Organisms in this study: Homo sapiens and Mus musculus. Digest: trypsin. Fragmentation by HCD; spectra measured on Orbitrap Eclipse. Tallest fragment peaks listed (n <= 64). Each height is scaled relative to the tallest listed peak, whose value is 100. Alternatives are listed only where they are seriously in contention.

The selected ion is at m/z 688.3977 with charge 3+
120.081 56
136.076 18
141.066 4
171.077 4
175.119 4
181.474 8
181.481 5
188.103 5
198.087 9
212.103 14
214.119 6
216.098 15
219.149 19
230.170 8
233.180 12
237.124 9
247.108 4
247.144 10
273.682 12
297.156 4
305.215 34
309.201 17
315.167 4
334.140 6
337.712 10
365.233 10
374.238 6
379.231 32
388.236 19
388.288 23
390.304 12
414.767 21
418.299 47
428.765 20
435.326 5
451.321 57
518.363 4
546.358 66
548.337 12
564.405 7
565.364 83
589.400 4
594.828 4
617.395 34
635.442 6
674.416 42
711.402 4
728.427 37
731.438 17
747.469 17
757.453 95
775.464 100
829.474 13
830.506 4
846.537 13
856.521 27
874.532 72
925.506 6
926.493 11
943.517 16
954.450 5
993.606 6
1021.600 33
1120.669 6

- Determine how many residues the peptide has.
  Number of residues: 13.

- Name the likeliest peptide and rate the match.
  (+304.21)-LQAGTVFVNTYNK(+304.21)
Confidence in the match: high
Also possible: -

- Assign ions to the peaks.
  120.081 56 immonium F
136.076 18 immonium Y
141.066 4 ?
171.077 4 ?
175.119 4 ?
181.474 8 ?
181.481 5 ?
188.103 5 int(NT-CO)
198.087 9 int(NT-H2O)
212.103 14 ?
214.119 6 int(VN)
216.098 15 int(NT)
219.149 19 int(VF-CO)
230.170 8 ?
233.180 12 ?
237.124 9 ?
247.108 4 ?
247.144 10 int(VF)
273.682 12 ?
297.156 4 int(VNT-H2O)
305.215 34 tag ion
309.201 17 ?
315.167 4 int(VNT)
334.140 6 ?
337.712 10 ?
365.233 10 ?
374.238 6 ?
379.231 32 ?
388.236 19 ?
388.288 23 ?
390.304 12 a1
414.767 21 ?
418.299 47 b1
428.765 20 ?
435.326 5 ?
451.321 57 y1
518.363 4 a2
546.358 66 b2
548.337 12 y2-NH3
564.405 7 ?
565.364 83 y2
589.400 4 a3
594.828 4 ?
617.395 34 b3
635.442 6 ?
674.416 42 b4
711.402 4 y3-NH3
728.427 37 y3
731.438 17 ?
747.469 17 a5
757.453 95 b5-H2O
775.464 100 b5
829.474 13 y4
830.506 4 ?
846.537 13 a6
856.521 27 b6-H2O
874.532 72 b6
925.506 6 y5-H2O
926.493 11 y5-NH3
943.517 16 y5
954.450 5 ?
993.606 6 a7
1021.600 33 b7
1120.669 6 b8

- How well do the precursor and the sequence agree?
  The computed m/z is 688.3976; the error is therefore +0.2 ppm.

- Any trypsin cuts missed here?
  Missed cleavages: none.